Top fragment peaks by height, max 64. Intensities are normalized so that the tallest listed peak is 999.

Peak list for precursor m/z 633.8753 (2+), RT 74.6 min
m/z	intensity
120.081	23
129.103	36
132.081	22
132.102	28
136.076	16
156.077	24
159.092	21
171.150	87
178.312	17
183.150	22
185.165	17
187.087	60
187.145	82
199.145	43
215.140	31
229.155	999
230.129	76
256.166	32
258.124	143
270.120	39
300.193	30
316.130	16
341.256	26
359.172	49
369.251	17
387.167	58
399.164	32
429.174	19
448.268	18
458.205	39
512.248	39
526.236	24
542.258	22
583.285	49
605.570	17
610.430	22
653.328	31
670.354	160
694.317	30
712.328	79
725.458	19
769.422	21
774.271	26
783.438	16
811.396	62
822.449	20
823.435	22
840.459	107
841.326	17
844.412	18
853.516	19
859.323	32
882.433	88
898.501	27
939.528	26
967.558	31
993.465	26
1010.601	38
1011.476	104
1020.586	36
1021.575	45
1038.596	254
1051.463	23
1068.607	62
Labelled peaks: y1 +L 132.10, y2 +P 229.16, y3 +A 300.19, y9 898.50, y11 +GI 1068.61, b2 +VV 199.15, b3 +G 256.17, b4 +I 369.25, b6 +KL 610.43, b7 +D 725.46, b8 +Q 853.52, b10 +GG 967.56, b11 +A 1038.60, b11-H2O 1020.59, b11-NH3 1021.58, a2 171.15, a4 341.26, a11 1010.60
Suggested sequence: VVGIKLDQGGAPL
Estimated confidence: very strong, 99%
Formula: C57H99N15O17; Theoretical neutral mass: 1265.7343 Da; Intensity explained: 49%; Cleavages seen: 9 of 12; Protein match: Fructose-bisphosphate aldolase B (ALDOB, P05062); Protein positions: 104-116; Protein's organism: Homo sapiens; Precursor neutral mass: 1265.736 Da; Peptide ends: one end was not made by the enzyme; Residues whose order the peaks leave open: K5-L6

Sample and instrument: Species sampled: Homo sapiens. Conditions of this sample: method: Orbitrap Fusion Lumos, chymotrypsin digest, EThcD. The protein sample was treated with chymotrypsin for digestion. Note that fragmentation was by HCD.